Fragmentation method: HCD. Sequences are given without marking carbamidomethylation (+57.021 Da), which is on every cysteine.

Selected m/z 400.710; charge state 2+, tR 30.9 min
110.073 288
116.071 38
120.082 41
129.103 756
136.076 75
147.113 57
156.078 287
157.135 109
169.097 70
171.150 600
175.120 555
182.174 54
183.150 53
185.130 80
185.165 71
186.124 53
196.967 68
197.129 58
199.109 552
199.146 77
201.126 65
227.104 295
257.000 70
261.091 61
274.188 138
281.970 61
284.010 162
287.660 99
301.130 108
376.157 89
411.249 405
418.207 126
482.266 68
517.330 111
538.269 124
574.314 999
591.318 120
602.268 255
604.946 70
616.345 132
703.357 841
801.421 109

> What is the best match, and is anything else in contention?
PEYHVR [98%]

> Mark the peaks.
{"574.31": "y4", "703.36": "y5", "175.12": "y1", "199.11": "a2", "411.25": "y3", "227.10": "b2", "110.07": "immonium H", "274.19": "y2", "301.13": "int YH", "287.66": "y4++", "136.08": "immonium Y"}